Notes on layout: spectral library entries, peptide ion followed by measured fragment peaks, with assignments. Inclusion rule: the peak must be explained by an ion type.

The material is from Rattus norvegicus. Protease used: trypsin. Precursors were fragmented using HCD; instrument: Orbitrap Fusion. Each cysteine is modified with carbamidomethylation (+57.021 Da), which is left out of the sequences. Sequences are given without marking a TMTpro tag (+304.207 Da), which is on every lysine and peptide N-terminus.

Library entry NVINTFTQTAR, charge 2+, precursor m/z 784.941
120.0812 ... 41 Imm-F
145.0974 ... 7 int TA-28
158.0928 ... 23 y1-17
173.0924 ... 8 int TA
175.1193 ... 100 y1
188.1033 ... 6 int NT-28
198.0876 ... 8 int NT-18
212.1032 ... 10 int TQ-18
216.0982 ... 16 int NT
221.1287 ... 8 int TF-28
228.1346 ... 5 int IN
229.1298 ... 14 y2-17
230.1140 ... 22 int TQ
246.1564 ... 27 y2
249.1236 ... 12 int TF
305.2149 ... 30 intact tag
311.1715 ... 6 int INT-18
313.1507 ... 8 int TQT-18
329.1819 ... 6 int INT
330.1774 ... 13 y3-17
331.1614 ... 8 int TQT
347.2043 ... 14 y3
391.2631 ... 13 a1
419.2581 ... 94 b1
458.2369 ... 13 y4-17
475.2639 ... 13 y4
490.3317 ... 37 a2
518.3270 ... 74 b2
559.2848 ... 8 y5-17
576.3118 ... 16 y5
603.4171 ... 9 a3
631.4111 ... 41 b3
706.3524 ... 5 y6-17
723.3793 ... 20 y6
745.4537 ... 31 b4
824.4277 ... 22 y7
828.4921 ... 11 b5-18
846.5017 ... 28 b5
921.4436 ... 18 y8-17
938.4716 ... 30 y8
965.5728 ... 3 a6
993.5709 ... 4 b6
1051.5548 ... 32 y9
1094.6176 ... 6 b7
1150.6238 ... 17 y10
Estimated probability: 0.99

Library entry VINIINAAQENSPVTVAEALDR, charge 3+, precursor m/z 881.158
158.0932 ... 9 y1-17
175.1196 ... 58 y1
186.0878 ... 7 int NA
201.0872 ... 8 int AE
228.1344 ... 9 int IN
258.1086 ... 8 int QE
305.2150 ... 31 intact tag
404.2835 ... 48 b1
474.2687 ... 12 y4
517.3676 ... 27 b2
631.4119 ... 92 b3
744.4951 ... 100 b4
857.5781 ... 29 b5
874.4625 ... 10 y8
971.6191 ... 13 b6
1070.5863 ... 47 y10
1271.6594 ... 16 y12
Estimated probability: 0.99

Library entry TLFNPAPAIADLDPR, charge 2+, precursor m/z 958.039
158.0929 ... 3 y1-17
169.0975 ... 4 int PA
175.1193 ... 17 y1
254.1615 ... 3 y2-18
255.1457 ... 8 y2-17
272.1721 ... 100 y2
282.1817 ... 1 int PAI
378.2686 ... 1 a1
406.2629 ... 11 b1
501.3376 ... 1 b2-18
519.3472 ... 5 b2
638.4206 ... 2 a3
666.4165 ... 2 b3
752.4621 ... 2 a4
780.4587 ... 11 b4
931.5208 ... 1 b6-17
948.5516 ... 1 b6
Estimated probability: 0.99